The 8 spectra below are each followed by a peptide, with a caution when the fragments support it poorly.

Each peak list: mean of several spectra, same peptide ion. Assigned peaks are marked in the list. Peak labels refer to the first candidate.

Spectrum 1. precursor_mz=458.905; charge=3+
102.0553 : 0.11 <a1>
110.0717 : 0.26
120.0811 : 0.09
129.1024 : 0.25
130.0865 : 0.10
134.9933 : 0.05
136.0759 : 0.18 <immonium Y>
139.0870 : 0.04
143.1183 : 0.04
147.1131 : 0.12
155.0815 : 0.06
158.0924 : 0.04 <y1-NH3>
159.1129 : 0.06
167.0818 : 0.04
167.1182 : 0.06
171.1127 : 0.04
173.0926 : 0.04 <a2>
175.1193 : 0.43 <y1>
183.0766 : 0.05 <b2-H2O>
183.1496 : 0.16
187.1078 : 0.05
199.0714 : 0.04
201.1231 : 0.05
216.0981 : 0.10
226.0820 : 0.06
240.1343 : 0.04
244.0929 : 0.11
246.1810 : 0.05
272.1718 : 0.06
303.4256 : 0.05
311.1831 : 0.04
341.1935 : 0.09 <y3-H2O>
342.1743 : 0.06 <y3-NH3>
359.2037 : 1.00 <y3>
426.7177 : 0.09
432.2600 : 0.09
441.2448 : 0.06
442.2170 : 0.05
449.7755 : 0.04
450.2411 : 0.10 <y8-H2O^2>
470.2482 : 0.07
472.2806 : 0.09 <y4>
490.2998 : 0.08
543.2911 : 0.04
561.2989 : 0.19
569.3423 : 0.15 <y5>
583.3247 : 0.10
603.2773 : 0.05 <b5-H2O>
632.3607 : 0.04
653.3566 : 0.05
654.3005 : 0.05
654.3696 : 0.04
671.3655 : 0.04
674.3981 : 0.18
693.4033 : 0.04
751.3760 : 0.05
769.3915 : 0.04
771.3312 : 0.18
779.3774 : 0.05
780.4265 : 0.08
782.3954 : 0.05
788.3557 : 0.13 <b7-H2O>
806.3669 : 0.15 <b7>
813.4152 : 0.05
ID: EAEKYANPIPSR
ID confidence: highly likely, 90%

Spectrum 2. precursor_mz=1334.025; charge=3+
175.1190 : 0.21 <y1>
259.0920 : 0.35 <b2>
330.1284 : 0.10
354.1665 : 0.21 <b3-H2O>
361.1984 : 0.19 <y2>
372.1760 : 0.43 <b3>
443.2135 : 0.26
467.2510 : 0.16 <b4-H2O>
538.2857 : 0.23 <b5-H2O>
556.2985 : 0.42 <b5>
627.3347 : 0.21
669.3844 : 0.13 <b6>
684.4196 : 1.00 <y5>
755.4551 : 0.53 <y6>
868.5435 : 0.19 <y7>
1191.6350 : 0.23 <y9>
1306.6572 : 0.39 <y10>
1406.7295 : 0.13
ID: EELLAIAPVFGQKPYFLSDEFSLVDC[Carbamidomethyl]YLAPLLWR
ID confidence: highly likely, 90%

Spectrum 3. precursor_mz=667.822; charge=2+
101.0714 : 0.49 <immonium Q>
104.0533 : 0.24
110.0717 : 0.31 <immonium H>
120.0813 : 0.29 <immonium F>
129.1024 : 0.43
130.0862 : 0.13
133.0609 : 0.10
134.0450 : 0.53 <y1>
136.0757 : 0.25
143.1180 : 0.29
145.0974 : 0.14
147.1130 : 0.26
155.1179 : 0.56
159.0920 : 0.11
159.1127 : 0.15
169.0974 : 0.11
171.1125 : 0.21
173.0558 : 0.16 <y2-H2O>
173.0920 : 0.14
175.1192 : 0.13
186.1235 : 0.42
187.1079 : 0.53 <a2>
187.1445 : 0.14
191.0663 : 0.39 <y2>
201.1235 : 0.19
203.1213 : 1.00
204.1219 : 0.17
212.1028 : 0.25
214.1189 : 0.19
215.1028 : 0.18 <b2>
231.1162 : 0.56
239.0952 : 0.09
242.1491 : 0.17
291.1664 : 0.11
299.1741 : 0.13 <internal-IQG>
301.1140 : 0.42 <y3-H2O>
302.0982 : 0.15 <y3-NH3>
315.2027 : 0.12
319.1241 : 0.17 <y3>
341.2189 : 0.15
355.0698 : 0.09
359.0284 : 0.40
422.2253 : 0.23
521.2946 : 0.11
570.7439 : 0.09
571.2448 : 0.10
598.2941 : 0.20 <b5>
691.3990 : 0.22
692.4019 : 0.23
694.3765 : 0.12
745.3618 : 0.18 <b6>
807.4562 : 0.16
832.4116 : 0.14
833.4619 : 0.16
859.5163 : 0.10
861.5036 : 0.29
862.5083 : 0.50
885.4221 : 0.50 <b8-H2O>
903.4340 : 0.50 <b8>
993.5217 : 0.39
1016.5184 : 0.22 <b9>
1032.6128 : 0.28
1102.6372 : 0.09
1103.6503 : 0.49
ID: DVFVHFSAIQGN[Deamidated]
ID confidence: almost certain, 99%

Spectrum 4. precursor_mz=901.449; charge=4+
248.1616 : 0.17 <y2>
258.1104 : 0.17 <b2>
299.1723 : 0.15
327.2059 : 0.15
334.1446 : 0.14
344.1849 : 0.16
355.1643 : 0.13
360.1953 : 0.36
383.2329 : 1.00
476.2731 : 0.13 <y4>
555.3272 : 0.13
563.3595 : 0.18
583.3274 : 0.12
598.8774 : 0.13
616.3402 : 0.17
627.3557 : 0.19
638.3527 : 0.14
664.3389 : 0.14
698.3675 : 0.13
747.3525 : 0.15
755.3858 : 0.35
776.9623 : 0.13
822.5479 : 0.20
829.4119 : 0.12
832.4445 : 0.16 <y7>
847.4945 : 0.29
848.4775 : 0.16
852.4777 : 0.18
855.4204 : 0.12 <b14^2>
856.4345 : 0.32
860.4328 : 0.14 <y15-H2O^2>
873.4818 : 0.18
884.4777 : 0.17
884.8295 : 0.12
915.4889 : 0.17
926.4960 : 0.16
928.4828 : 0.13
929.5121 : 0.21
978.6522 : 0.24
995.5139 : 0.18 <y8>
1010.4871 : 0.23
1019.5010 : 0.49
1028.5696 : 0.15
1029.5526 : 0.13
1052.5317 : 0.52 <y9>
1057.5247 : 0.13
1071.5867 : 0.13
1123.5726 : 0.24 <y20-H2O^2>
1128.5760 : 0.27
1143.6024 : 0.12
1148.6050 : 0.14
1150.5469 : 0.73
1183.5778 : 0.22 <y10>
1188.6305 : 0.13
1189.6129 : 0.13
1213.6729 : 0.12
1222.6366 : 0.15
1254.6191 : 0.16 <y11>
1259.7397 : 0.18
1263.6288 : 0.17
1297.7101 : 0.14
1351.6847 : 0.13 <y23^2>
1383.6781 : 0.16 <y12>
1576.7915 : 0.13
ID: EQISTMNPYKFEQLVGQLLEAMGYEQVEVTK
ID confidence: highly likely, 90%

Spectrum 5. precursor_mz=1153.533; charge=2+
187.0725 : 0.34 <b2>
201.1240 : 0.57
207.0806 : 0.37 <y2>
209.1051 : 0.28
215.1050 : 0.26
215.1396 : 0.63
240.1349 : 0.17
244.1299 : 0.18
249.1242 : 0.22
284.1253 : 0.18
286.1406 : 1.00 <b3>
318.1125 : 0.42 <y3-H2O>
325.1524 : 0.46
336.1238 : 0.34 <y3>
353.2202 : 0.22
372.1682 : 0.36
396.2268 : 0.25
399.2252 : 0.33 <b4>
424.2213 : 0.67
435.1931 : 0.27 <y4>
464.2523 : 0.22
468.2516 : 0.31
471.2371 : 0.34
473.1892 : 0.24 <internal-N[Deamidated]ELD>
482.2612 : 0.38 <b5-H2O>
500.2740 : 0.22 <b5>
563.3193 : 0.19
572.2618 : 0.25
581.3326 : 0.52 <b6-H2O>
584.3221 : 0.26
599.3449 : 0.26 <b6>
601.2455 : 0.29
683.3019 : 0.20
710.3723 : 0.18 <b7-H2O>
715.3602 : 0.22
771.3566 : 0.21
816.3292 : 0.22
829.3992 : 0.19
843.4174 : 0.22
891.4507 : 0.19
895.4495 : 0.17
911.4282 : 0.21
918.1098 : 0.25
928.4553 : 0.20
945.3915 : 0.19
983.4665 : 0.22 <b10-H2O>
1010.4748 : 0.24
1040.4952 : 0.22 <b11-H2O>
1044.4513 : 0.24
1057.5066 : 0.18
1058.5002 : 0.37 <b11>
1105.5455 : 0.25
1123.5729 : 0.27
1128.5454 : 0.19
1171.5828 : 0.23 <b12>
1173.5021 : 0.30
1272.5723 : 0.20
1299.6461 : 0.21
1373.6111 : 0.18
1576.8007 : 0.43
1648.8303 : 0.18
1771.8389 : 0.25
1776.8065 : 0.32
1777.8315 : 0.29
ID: EGVITVEEGSGLEN[Deamidated]ELDVVEGM
ID confidence: highly likely, 90%

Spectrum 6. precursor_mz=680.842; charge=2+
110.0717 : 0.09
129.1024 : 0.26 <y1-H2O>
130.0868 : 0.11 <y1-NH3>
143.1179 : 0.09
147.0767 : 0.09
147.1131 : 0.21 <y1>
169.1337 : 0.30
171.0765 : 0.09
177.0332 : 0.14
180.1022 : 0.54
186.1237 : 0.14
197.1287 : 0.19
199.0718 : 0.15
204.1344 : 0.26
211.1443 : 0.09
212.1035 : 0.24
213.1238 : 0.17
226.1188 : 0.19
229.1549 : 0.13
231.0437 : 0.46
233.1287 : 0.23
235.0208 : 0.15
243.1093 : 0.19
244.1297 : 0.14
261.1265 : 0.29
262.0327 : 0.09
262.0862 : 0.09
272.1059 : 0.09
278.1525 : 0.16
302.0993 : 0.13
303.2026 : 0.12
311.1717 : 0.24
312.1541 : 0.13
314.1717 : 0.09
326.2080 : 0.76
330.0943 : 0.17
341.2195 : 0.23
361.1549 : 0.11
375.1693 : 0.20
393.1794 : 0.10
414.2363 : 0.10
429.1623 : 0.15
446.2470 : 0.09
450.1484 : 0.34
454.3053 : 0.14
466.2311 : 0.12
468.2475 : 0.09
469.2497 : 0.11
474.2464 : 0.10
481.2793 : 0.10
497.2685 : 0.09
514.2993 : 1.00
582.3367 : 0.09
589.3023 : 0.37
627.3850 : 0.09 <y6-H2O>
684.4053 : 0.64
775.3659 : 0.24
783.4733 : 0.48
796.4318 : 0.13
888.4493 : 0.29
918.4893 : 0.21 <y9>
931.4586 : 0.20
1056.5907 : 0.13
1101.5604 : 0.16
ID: DMPVSDASVQALK
ID confidence: about even, 60%
Next best: anything else (about even, 40%)

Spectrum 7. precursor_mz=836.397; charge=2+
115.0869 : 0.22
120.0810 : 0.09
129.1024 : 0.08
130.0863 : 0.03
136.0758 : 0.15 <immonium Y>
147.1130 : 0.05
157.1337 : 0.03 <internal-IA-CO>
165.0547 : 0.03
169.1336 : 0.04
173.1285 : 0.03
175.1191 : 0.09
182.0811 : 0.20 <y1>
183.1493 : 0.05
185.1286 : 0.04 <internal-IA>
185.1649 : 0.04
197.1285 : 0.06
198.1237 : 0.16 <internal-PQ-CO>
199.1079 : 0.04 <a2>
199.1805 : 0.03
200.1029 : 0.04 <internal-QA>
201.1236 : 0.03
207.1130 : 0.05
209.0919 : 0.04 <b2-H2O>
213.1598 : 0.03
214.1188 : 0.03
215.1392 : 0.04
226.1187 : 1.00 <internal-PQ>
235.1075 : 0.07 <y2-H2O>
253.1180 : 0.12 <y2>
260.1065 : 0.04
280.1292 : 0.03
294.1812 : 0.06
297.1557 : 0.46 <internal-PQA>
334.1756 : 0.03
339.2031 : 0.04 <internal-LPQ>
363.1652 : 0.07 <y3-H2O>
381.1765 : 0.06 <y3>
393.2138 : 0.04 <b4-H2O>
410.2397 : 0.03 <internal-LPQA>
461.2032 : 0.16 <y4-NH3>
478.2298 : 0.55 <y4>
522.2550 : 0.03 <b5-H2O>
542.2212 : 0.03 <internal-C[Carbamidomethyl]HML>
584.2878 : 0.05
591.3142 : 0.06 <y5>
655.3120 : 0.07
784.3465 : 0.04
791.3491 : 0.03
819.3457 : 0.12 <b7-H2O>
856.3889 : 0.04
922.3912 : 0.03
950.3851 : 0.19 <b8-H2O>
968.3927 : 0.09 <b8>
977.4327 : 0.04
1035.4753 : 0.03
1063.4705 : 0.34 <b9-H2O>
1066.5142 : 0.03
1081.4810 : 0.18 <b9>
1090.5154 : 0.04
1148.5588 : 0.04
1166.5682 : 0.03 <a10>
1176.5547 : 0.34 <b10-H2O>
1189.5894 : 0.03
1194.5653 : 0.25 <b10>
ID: EPIAEC[Carbamidomethyl]HMLLPQAY
ID confidence: highly likely, 90%

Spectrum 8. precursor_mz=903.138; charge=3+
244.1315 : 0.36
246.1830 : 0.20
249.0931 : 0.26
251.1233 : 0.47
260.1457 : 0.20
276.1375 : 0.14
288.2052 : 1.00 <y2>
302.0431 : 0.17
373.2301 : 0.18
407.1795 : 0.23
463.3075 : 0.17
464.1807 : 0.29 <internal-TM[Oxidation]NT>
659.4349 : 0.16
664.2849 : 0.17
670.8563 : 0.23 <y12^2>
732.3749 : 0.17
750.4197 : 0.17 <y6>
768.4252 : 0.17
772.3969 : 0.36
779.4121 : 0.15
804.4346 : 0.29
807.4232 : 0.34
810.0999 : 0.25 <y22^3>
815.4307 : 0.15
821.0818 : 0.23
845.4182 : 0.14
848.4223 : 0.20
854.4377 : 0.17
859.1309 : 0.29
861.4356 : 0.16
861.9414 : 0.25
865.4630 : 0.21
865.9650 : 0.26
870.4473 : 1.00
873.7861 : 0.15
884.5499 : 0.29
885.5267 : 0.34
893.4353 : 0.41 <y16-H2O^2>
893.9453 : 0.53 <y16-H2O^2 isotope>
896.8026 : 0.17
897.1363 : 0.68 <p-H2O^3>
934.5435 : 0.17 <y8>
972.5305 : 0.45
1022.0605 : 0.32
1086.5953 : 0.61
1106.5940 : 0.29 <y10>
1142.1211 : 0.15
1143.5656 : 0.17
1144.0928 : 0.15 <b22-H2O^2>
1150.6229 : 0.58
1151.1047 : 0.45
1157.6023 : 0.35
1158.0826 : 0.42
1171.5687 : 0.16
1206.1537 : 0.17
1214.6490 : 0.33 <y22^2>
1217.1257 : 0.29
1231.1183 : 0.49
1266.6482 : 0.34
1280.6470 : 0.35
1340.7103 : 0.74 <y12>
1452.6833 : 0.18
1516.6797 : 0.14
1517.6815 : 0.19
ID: E[Glu->pyro-Glu]APAVRVAKTM[Oxidation]NTPHGDAITVFDLR
ID confidence: highly likely, 90%

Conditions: The biological material was derived from Escherichia coli. For these spectra the fragmentation method was HCD.